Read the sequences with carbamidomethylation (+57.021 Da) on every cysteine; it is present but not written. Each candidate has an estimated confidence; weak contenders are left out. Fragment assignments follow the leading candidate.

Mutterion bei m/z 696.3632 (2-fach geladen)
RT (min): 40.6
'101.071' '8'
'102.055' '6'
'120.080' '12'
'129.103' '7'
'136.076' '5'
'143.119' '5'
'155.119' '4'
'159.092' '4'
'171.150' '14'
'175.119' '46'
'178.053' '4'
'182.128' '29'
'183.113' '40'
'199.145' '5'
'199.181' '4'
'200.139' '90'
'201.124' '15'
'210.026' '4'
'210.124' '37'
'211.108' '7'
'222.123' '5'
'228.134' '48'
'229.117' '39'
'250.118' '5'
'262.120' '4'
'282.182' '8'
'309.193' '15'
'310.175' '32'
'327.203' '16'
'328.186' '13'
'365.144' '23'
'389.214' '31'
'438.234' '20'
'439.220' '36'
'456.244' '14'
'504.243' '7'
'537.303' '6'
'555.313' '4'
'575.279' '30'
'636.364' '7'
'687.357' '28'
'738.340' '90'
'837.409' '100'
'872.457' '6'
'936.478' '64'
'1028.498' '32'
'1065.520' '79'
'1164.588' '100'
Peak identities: 175.119 y1 | 389.214 y3 | 504.243 y4 | 575.279 y5 | 738.340 y6 | 837.409 y7 | 936.478 y8 | 1065.520 y9 | 1164.588 y10 | 228.134 b2 | 327.203 b3 | 456.244 b4 | 555.313 b5 | 210.124 b2-H2O | 211.108 b2-NH3 | 309.193 b3-H2O | 310.175 b3-NH3 | 438.234 b4-H2O | 439.220 b4-NH3 | 537.303 b5-H2O | 101.071 a1 | 200.139 a2 | 687.357 parent-H2O++ | 171.150 int VV-CO | 199.145 int VV | 201.124 int VE-CO | 229.117 int VE | 328.186 int VVE | 102.055 E immonium | 136.076 Y immonium
Call: QVVEVVYADVDR
Conf.: 99%
Bond coverage: 9 of 11
Protein: Beta-lactamase class B (RAM_45375, A0A9R0P7A0)
Neutral mass: 1390.712 Da

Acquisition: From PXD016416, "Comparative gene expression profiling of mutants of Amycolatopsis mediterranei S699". organism=Amycolatopsis mediterranei S699. Recorded for this sample: material: cells. The digesting enzyme was trypsin. Spectra were acquired on Q Exactive.